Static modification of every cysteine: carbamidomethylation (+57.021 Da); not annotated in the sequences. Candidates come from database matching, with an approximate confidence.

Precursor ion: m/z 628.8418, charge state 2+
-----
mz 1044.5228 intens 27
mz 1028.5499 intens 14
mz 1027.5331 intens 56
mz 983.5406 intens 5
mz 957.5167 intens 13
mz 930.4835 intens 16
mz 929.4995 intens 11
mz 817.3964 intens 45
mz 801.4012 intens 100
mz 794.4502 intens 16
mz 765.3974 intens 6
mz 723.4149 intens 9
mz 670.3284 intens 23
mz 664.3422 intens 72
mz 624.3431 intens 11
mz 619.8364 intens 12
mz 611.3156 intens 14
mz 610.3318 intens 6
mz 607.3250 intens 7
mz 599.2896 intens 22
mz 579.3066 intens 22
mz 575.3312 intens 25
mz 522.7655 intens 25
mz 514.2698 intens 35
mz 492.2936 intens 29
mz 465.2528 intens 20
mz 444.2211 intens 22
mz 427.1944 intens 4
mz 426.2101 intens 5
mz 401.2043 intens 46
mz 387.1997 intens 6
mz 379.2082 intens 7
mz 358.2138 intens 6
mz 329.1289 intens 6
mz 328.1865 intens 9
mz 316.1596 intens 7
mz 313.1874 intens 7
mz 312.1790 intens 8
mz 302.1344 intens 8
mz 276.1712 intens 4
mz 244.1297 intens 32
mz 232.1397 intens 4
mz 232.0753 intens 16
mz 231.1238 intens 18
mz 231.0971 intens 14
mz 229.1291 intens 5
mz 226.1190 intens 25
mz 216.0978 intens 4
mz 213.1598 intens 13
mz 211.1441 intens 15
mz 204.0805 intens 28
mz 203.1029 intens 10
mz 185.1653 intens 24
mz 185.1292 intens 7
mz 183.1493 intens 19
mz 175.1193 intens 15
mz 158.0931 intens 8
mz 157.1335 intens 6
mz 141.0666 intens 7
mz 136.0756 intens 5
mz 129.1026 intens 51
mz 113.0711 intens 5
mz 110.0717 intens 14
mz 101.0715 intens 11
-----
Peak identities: 175.1193 y1 | 232.1397 y2 | 379.2082 y3 | 492.2936 y4 | 607.3250 y5 | 664.3422 y6 | 801.4012 y7 | 401.2043 y7++ | 929.4995 y8 | 465.2528 y8++ | 1044.5228 y9 | 522.7655 y9++ | 579.3066 y10++ | 213.1598 b2 | 328.1865 b3 | 765.3974 b7 | 158.0931 y1-NH3 | 575.3312 b5-H2O | 185.1653 a2 | 619.8364 parent-H2O++ | 244.1297 int. DK | 110.0717 Imm-H
Top candidate: VLDKHGDIFGR (0.99)
Modified residues: none
Formula: C56H89N17O16
Backbone bonds with an ion: 10 of 10
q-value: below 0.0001
Protein match: Ryanodine receptor 1 (Ryr1, E9PZQ0)
Protein positions: 4722-4732
Taxon: Mus musculus
Measured neutral mass: 1255.669 Da
Stretches of unproven order: none
Likely co-fragmented peptide: CAPLFAGTEHR (2+), giving 232.0753 b2 | 312.1790 y2 | 329.1289 b3 | 599.2896 y5 | 670.3284 y6 | 817.3964 y7 | 930.4835 y8 | 1027.5331 y9

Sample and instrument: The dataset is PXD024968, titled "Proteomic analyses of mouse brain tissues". The biological source of the sample is Mus musculus. Peptides were generated by digestion with trypsin. Instrument = Q Exactive HF; fragmentation = HCD.